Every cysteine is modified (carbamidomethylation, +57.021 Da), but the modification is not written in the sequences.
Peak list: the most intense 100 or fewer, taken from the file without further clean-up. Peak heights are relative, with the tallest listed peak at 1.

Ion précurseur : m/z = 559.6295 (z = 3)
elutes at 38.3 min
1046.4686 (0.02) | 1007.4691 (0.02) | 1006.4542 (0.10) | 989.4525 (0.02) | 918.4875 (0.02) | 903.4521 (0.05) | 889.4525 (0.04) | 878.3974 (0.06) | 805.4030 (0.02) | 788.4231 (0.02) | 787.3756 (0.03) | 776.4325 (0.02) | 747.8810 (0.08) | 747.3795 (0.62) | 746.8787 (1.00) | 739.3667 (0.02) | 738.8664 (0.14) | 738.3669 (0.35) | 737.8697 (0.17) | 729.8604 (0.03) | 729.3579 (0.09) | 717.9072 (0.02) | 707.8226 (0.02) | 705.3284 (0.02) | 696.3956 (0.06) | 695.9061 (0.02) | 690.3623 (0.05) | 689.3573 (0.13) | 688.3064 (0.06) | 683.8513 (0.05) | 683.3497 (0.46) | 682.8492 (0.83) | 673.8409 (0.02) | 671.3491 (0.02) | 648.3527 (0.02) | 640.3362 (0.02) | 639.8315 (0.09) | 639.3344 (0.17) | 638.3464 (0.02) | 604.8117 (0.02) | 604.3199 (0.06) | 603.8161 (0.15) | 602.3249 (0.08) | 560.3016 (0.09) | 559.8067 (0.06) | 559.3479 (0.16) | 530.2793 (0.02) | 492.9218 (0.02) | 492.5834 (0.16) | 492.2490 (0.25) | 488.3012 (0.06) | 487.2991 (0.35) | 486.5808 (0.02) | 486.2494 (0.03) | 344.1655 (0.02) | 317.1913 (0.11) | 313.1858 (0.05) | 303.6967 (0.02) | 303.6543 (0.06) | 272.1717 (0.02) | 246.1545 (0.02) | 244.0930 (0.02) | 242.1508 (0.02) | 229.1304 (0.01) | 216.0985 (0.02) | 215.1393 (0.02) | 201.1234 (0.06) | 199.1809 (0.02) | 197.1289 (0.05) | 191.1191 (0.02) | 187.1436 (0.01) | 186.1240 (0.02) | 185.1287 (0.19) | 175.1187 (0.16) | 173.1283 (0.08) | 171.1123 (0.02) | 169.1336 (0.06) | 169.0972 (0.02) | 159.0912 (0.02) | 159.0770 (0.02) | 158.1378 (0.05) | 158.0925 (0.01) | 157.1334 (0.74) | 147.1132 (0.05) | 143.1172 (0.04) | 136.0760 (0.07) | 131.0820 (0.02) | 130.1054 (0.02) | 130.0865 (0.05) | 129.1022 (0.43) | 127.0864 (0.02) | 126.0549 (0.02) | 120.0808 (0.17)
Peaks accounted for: F immonium at 120.0808; int. SA-CO at 131.0820; int. GL-CO at 143.1172; a2 at 157.1334; y1-NH3 at 158.0925; a2 isotope at 158.1378; int. SA at 159.0770; int. GL at 171.1123; y1 at 175.1187; b2 at 185.1287; int. QS at 216.0985; y2-NH3 at 229.1304; int. IQ at 242.1508; y2 at 246.1545; b3 at 313.1858; y3 at 317.1913; b9-NH3++ at 486.2494; y5 at 487.2991; y5 isotope at 488.3012; y10++ at 530.2793; y6 at 602.3249; y11++ at 603.8161; y11++ isotope at 604.3199; y12++ at 639.3344; y12++ isotope at 639.8315; y12++ 2nd isotope at 640.3362; y7-H2O at 671.3491; y13-H2O++ at 673.8409; y13++ at 682.8492; y13++ isotope at 683.3497; y13++ 2nd isotope at 683.8513; y7 at 689.3573; y7 isotope at 690.3623; y14-H2O++ at 737.8697; y14-NH3++ at 738.3669; y14-NH3++ isotope at 738.8664; y14-NH3++ 2nd isotope at 739.3667; y14++ at 746.8787; y14++ isotope at 747.3795; y14++ 2nd isotope at 747.8810; y8 at 788.4231; b8 at 889.4525; y9 at 903.4521
Candidate peptides: {"AIQSAFRDVSDGLAAR": "confident, 99%"}
Modified residues: none | Calculated monoisotopic mass: 1675.8642 Da | Error: +1.5 ppm | Matched intensity: 72% | Bond coverage: 13 of 15 | Residues the ladder does not order: A1-I2, G12-L13

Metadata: This one is from Burkholderia sp. H5.7(2011). Experimental condition: strain: SRS-46; genome: SAMN08567954; material: cells; treatment: uranyl nitrate; dose: 1000 µM uranium; time: 1 day; medium: 4 M medium with 0.04% yeast extract. Protease for the digest: trypsin. These spectra were measured on Q Exactive.